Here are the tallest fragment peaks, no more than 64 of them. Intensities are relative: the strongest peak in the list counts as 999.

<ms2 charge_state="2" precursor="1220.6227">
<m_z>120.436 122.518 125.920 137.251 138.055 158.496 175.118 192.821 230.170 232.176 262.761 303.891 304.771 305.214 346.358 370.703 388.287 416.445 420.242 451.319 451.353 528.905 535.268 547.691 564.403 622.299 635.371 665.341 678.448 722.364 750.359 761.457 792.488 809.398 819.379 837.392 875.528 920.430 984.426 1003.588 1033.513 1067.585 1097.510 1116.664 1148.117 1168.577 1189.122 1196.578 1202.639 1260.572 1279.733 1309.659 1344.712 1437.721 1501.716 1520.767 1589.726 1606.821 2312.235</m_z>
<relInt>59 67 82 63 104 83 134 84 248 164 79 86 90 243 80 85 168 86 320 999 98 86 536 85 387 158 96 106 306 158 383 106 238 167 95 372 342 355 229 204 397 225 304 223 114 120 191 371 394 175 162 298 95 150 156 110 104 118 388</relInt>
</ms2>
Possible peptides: {"[+304.2071]-DDSQSM[+15.9949]LYLQM[+15.9949]NNLK[+304.2071]": "99%"}
Modifications: a TMTpro tag on the N-terminus, oxidation on M6, oxidation on M11 and a TMTpro tag on K15
Molecular formula: C91[13C]14H172N22[15N]4O35S2
Monoisotopic mass: 2439.2271 Da
Precursor error: +1.5 ppm
Bond coverage: 14 of 14
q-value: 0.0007
Measured neutral mass: 2439.231 Da
Order taken from the database: none
Peak assignments:
y1: 451.319
b2: 535.268
b7-CH4SO: 1033.513
y2: 564.403
b4: 750.359
b5: 837.392
b8-CH4SO: 1196.578
b6-CH4SO: 920.430
y5-CH4SO: 875.528
b1: 420.242
y3: 678.448
b7: 1097.510
b9-CH4SO: 1309.659
intact tag: 305.214
y4: 792.488
b6: 984.426
y6: 1067.585
y7-CH4SO: 1116.664
y6-CH4SO: 1003.588
b8: 1260.572
a5: 809.398
y8-CH4SO: 1279.733
a4: 722.364
b3: 622.299
b10: 1501.716
b10-CH4SO: 1437.721
b5-H2O: 819.379

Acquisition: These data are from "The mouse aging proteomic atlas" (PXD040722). The sample was sourced from Mus musculus. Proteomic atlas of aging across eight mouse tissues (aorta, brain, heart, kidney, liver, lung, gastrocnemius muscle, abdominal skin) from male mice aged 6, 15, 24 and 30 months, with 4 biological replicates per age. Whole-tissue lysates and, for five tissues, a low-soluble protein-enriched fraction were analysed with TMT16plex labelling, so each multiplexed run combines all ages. Sample conditions: strain: C57BL/6J; genotype: wild type; mixed in run: ages 6, 15, 24 and 30 months. Cleavage enzyme: trypsin. The data come from Orbitrap Fusion Lumos.